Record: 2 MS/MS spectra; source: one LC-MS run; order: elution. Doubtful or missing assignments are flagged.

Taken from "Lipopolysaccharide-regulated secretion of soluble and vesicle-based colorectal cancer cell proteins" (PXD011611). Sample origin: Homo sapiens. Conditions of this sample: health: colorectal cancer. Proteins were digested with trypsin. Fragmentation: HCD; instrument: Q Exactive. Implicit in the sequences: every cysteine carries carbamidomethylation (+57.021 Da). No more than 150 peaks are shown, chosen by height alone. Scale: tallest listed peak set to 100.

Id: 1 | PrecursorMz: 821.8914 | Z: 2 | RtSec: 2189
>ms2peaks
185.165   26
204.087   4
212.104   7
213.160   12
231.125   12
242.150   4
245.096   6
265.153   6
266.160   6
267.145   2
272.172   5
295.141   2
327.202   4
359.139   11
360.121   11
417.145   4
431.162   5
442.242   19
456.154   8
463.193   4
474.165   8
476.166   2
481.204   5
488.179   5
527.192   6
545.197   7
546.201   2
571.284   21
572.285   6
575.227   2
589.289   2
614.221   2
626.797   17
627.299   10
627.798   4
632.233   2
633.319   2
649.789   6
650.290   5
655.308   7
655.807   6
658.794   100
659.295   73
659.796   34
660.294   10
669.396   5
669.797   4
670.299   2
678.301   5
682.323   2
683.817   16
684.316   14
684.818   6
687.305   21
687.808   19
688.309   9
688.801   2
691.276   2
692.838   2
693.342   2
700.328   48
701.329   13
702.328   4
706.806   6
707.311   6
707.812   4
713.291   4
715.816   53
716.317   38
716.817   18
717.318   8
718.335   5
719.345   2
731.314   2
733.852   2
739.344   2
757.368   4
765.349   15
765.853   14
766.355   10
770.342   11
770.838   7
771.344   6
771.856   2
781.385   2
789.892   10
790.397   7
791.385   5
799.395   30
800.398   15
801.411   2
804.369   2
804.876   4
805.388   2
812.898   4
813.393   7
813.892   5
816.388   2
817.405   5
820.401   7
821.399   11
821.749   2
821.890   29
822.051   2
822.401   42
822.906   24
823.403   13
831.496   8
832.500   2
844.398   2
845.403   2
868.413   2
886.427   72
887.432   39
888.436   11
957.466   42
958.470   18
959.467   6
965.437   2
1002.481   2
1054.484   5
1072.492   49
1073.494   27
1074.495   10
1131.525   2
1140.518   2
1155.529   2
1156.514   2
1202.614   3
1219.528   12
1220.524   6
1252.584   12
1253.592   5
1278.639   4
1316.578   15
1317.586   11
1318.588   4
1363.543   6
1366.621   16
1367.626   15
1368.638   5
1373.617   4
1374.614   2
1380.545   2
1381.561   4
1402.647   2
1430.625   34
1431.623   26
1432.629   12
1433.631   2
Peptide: not identified

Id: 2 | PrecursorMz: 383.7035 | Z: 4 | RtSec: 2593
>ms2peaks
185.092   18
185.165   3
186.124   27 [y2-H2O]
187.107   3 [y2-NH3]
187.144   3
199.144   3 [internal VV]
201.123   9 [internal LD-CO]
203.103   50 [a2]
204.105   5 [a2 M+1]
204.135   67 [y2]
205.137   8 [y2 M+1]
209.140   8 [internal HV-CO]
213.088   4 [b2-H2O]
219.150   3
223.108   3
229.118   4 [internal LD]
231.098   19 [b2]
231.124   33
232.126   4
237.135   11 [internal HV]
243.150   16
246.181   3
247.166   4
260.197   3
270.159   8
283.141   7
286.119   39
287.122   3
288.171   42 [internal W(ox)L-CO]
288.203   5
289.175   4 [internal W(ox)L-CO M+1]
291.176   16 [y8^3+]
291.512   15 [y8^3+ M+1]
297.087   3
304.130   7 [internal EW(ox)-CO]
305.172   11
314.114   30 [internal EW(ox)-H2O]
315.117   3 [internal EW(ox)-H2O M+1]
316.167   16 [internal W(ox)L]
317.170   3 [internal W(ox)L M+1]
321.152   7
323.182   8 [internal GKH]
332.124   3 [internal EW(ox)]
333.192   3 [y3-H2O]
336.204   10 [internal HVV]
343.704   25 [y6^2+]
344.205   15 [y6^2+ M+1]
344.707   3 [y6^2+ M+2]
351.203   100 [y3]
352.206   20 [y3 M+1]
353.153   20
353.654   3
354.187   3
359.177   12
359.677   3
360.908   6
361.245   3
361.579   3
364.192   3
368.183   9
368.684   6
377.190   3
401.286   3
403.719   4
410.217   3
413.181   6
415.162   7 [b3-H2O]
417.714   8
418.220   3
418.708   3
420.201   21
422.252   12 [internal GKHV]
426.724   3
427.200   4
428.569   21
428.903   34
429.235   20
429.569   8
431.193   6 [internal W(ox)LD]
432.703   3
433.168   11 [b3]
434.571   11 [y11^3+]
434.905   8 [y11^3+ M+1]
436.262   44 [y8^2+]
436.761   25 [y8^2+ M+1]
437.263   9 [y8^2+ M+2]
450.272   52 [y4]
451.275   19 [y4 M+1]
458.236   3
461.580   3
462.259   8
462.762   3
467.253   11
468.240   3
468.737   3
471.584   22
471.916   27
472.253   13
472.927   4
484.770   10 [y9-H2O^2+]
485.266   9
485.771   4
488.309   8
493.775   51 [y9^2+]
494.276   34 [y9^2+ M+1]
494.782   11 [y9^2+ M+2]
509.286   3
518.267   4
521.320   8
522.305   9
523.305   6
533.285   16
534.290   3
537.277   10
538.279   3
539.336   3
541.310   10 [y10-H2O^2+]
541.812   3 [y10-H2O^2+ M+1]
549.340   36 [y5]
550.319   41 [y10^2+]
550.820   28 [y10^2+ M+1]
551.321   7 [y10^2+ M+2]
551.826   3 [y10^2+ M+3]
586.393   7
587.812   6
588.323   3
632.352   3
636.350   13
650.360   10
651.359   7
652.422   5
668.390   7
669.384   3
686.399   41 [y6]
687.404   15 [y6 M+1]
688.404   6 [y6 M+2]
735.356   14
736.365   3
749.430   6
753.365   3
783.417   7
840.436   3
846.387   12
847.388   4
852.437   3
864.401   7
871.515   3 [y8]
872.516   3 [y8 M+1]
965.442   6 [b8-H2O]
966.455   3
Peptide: TEW(ox)LDGKHVVFGK (strong, 90%)
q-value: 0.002; Residues the ladder does not order: T1-E2, G6-K7, G12-K13